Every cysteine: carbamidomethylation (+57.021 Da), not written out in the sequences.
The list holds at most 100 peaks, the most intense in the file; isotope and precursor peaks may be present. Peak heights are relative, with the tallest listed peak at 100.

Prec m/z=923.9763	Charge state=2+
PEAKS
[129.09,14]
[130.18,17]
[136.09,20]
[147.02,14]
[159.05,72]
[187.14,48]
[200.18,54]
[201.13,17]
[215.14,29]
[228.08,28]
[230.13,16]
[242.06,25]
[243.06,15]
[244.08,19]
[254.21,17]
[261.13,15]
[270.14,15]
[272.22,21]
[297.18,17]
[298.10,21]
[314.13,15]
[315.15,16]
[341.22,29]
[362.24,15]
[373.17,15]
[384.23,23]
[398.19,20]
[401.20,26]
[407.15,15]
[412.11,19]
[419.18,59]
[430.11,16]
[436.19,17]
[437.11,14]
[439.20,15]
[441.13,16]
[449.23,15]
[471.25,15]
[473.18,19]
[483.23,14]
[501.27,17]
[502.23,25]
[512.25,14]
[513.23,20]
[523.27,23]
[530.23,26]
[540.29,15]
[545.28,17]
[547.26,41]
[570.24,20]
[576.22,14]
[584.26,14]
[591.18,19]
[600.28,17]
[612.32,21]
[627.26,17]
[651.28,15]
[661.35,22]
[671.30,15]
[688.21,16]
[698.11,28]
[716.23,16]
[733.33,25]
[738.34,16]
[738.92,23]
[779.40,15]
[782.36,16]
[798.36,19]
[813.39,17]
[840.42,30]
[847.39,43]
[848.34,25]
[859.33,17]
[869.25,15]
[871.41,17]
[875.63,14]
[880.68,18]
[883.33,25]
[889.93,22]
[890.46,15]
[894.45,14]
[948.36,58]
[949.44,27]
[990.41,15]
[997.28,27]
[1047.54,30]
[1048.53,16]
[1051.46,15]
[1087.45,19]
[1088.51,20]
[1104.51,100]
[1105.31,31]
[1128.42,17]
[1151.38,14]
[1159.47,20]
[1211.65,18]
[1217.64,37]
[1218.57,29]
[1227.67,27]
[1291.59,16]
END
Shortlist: {"TIWTQLGVTNWQSANK": "99%"}
Molecular formula: C83H127N23O25
Calculated mass: 1845.9373 Da
Error: +0.4 ppm
Explained intensity: 41%
Cleavages seen: 13 of 15
Protein: CoA-binding (Tery_2396, Q112G0)
Residues: 100-115
Order taken from the database: T1-I2, S13-A14
What each peak is: 1104.51 y10, 159.05 imm W, 419.18 y4, 948.36 y8, 187.14 a2, 847.39 y7, 547.26 y5, 1217.64 y11, 1105.31 y10 13C, 1047.54 y9, 215.14 b2, 1218.57 y11 13C, 949.44 y8 13C, 401.20 b3, 530.23 y5-NH3, 502.23 b4, 733.33 y6, 848.34 y7 13C, 612.32 b5-H2O, 1087.45 y10-NH3, 244.08 y2-NH3, 1048.53 y9 13C, 315.15 y3-NH3, 782.36 b7-H2O, 314.13 y3-H2O, 261.13 y2, 373.17 a3, 129.09 y1-H2O, 147.02 y1

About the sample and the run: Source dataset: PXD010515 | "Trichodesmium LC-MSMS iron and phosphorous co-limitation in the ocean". Species of origin: Trichodesmium erythraeum IMS101. Experimental condition: strain: IMS101. Proteins were cut into peptides with trypsin. Instrument: Orbitrap Fusion. Expect fragment mass errors of up to 0.5 m/z.